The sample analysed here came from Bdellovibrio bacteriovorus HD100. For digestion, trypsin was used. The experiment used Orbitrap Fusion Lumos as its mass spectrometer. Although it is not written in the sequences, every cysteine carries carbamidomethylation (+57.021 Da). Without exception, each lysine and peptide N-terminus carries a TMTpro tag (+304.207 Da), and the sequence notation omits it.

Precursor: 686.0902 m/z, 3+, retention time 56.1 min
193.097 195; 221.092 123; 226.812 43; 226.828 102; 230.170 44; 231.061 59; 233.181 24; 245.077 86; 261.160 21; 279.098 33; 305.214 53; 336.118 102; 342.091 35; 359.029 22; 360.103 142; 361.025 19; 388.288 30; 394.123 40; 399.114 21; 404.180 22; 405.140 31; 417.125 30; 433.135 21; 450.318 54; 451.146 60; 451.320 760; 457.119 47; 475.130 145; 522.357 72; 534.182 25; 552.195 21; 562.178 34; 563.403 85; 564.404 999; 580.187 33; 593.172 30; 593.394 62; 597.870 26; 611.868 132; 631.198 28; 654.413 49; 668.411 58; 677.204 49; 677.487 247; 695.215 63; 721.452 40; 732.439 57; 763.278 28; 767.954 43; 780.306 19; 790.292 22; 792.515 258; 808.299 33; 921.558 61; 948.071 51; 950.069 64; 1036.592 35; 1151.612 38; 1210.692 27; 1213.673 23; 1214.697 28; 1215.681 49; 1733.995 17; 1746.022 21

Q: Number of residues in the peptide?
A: Length: 10 residues.

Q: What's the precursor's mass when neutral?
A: 2055.249 Da, which is the difference m/z − 1.00728 multiplied by 3.

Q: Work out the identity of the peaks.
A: 451.320 (y(1) +K) | 522.357 (y(2) +A) | 593.394 (y(3) +A) | 721.452 (y(4) +Q) | 611.868 (b(5)(2+)) | 668.411 (b(6)(2+) +I) | 732.439 (b(7)(2+) +Q) | 767.954 (b(8)(2+) +A) | 305.214 (tag ion)

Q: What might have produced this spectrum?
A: KINEEIQAAK
Reliability: 99%
Lower-ranked matches: nothing close

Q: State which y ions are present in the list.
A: y1, y2, y3 and y4.

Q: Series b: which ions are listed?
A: b5, b6, b7 and b8.

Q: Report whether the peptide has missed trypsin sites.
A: 1 missed, following K1.